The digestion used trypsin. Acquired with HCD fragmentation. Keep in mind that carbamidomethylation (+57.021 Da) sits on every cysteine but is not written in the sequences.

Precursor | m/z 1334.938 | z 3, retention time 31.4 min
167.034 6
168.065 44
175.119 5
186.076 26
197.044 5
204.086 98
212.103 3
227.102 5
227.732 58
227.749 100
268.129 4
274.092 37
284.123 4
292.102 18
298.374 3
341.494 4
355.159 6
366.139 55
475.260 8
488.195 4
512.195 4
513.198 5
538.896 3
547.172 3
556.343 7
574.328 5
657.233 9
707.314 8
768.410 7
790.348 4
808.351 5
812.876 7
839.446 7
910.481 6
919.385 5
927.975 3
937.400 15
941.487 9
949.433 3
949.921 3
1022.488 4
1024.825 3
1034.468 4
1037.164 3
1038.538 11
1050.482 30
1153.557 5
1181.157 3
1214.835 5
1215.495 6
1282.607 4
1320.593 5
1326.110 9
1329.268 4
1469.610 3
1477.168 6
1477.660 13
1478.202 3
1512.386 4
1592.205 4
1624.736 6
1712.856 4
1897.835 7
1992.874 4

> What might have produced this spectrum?
[Gln->pyro-Glu]-QATAQSHTEIPEGTTAEEAGIGDTPNMEDQAAGHVTQAR
Reliability: confident

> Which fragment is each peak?
1050.48 is b10; 937.40 is b9; 1477.66 is y29²⁺+i; 1038.54 is y10; 707.31 is b7; 475.26 is y4; 839.45 is y8; 812.88 is y15²⁺; 768.41 is y7; 1897.84 is y18; 1624.74 is y15; 1477.17 is y29²⁺; 355.16 is b4; 910.48 is y9; 1153.56 is y11; 919.39 is b9-H2O; 175.12 is y1; 808.35 is b8; 574.33 is y5; 790.35 is b8-H2O; 284.12 is b3; 1034.47 is y20²⁺; 1329.27 is parent-NH3³⁺; 1282.61 is y12; 1022.49 is a10; 1992.87 is b20; 949.43 is y18²⁺